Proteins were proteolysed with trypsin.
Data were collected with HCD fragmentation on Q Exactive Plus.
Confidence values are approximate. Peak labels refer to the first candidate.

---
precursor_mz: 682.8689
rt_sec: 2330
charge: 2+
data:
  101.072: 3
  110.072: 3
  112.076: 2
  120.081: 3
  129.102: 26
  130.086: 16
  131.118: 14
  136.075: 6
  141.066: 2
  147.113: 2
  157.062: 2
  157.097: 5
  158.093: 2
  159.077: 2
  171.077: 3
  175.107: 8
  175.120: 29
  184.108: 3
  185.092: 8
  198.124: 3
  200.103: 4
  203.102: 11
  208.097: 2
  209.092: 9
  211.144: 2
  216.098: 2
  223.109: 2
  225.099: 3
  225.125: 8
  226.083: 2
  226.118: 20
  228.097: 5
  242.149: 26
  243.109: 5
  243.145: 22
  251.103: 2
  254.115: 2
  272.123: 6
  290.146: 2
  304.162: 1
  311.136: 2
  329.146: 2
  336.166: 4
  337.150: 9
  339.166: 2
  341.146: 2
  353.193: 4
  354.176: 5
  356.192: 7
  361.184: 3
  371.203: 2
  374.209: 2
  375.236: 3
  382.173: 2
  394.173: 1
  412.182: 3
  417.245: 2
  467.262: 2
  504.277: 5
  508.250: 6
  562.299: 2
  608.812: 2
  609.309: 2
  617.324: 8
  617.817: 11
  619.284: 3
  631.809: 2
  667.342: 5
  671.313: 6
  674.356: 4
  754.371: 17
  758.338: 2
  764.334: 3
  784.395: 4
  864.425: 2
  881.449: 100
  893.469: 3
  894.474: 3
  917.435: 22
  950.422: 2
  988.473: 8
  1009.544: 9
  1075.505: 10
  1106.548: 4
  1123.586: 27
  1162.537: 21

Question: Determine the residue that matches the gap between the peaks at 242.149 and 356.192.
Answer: Gap 114.043: asparagine (N), residue mass 114.043.

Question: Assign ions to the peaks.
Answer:
y1	175.120
y2	290.146
y3	361.184
y4	508.250
y5	671.313
y6	784.395
y7	881.449
y8	1009.544
y9	1123.586
y9++	562.299
b2	242.149
b3	356.192
y1-NH3	158.093
y7-NH3	864.425
y10-H2O++	617.324
y10-NH3++	617.817
b2-NH3	225.125
b3-NH3	339.166
b4-NH3	467.262
parent-NH3++	674.356
PL internal	211.144
QN internal	243.109
NK internal	243.145
YF internal	311.136
QNK internal	371.203
PLY internal	374.209
YFA internal	382.173
imm. Q	101.072
imm. F	120.081
imm. Y	136.075

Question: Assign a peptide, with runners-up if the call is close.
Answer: IQNKPLYFADR
Match confidence: 0.99

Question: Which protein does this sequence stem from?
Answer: Annexin A2 (ANXA2, P07355), residues 263 to 273.

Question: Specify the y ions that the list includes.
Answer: y1, y2, y3, y4, y5, y6, y7, y8 and y9.

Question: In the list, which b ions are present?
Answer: b2 and b3.

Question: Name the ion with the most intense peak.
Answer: mz=881.449; ion=y7; description=the last 7 residues (PLYFADR), charge 1+